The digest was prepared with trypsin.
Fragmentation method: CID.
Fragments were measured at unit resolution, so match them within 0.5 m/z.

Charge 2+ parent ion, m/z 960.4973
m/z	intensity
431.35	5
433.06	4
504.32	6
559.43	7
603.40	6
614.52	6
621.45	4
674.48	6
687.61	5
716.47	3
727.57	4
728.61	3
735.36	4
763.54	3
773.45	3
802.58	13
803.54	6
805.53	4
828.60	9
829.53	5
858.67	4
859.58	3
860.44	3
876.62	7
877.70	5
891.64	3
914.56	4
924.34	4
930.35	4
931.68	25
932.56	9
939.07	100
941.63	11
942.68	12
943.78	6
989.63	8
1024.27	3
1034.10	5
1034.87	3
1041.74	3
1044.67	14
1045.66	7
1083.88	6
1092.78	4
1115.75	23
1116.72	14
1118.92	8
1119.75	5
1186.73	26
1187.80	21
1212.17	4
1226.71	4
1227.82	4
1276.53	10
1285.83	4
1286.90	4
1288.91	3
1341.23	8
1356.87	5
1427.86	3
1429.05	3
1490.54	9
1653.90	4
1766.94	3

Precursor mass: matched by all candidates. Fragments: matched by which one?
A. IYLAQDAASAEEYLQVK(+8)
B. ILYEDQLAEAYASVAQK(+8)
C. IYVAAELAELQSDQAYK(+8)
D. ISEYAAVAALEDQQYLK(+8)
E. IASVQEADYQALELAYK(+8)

ISEYAAVAALEDQQYLK(+8), option D. Matched b and y ions by option: 0 for A, 2 for B, 1 for C, 16 for D and 1 for E.

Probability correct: 99%
Assigned peaks: 431.35 y3; 559.43 y4; 687.61 y5; 716.47 b7-18; 802.58 y6; 803.54 y6 iso1; 805.53 b8; 858.67 b9-18; 876.62 b9; 914.56 y7-17; 931.68 y7; 932.56 y7 iso1; 989.63 b10; 1044.67 y8; 1045.66 y8 iso1; 1115.75 y9; 1116.72 y9 iso1; 1118.92 b11; 1119.75 b11 iso1; 1186.73 y10; 1187.80 y10 iso1; 1285.83 y11; 1286.90 y11 iso1; 1356.87 y12; 1427.86 y13; 1429.05 y13 iso1